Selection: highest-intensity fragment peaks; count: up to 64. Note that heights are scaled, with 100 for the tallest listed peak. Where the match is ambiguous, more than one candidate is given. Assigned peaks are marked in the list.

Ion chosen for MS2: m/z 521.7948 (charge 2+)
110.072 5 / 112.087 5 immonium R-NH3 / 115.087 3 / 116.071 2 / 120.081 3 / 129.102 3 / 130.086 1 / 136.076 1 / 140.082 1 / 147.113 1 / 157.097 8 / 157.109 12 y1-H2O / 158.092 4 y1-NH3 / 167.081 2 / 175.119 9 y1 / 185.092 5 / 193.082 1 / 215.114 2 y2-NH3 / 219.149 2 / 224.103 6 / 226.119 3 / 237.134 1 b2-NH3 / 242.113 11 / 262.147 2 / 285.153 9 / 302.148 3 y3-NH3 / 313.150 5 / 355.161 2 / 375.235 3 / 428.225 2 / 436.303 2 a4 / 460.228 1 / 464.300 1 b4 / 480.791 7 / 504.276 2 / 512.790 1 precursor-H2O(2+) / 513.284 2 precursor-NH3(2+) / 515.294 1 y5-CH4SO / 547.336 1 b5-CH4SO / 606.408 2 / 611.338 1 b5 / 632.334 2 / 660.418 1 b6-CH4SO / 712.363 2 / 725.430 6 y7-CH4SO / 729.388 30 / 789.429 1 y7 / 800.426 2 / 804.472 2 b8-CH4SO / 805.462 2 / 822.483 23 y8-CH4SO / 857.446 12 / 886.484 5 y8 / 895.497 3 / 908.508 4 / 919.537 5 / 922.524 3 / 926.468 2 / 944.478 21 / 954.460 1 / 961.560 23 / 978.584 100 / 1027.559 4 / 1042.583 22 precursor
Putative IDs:
- RPPLM[+15.9949]ISGR	90%
PTMs: oxidation on M5
Elemental formula: C44H79N15O12S
Mass error: -0.3 ppm
Explained intensity: 26%
Bond coverage: 5 of 8
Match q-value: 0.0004

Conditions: Species listed for the study: Spodoptera frugiperda and Trichoplusia ni. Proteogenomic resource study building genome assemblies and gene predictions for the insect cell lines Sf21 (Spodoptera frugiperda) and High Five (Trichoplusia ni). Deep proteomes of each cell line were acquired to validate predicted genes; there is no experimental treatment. Sample details: strain: Sf21; material: cells; extract: tryptic peptides, high pH reversed-phase prefractionated; method: MaxQuant Andromeda peak list, HCD FTMS. Digestion protease: trypsin. The peak lists were processed by MaxQuant, which moves fragments of known charge to their 1+ m/z.